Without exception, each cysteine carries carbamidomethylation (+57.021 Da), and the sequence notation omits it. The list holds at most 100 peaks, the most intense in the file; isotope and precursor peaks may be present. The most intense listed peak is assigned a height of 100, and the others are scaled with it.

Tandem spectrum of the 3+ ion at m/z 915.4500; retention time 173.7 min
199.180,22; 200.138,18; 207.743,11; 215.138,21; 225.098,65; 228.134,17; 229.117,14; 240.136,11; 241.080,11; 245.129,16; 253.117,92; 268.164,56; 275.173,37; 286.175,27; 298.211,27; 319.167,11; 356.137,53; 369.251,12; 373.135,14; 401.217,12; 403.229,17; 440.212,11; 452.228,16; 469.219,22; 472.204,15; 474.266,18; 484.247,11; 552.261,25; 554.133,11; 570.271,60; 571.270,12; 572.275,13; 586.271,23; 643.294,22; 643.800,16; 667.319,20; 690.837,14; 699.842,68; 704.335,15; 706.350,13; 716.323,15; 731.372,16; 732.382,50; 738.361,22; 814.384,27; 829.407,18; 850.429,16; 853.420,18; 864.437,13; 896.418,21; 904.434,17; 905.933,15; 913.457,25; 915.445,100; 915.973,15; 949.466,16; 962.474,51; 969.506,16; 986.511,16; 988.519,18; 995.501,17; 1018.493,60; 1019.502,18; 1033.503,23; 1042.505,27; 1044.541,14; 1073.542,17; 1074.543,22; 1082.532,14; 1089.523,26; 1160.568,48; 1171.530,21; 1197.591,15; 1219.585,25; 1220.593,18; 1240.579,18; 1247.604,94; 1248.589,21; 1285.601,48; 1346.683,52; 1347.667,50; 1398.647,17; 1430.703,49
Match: SHMLTPFVEENLVSAAGGSISHQVSF - 99%
Mods: none | Error: +0.2 ppm | Matched intensity: 56%
Ions assigned: int NL-CO at 200.14; int LT at 215.14; b2 at 225.10; int NL at 228.13; int VE at 229.12; int ML at 245.13; y2 at 253.12; b3 at 356.14; int EEN at 373.14; b4 at 469.22; int VEEN at 472.20; b5-H2O at 552.26; b5 at 570.27; b5 M+1 at 571.27; y12-NH3^2 at 572.28; b10^2 at 586.27; b11^2 at 643.29; b11^2 M+1 at 643.80; b6 at 667.32; b12-H2O^2 at 690.84; b12^2 at 699.84; y6 at 704.34; int PFVEEN at 716.32; b7 at 814.38; y8 at 904.43; b8 at 913.46; precursor^3 at 915.45; y10 at 1018.49; y10 M+1 at 1019.50; b9 at 1042.51; y11 at 1089.52; y12 at 1160.57; b10 at 1171.53; y13 at 1247.60; b11 at 1285.60; y14 at 1346.68; b12 at 1398.65

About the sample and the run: Sample from Homo sapiens. Recorded for this sample: material: cultured cells; medium: RPMI 1640 with 10% fetal calf serum. Fragmentation was done with HCD.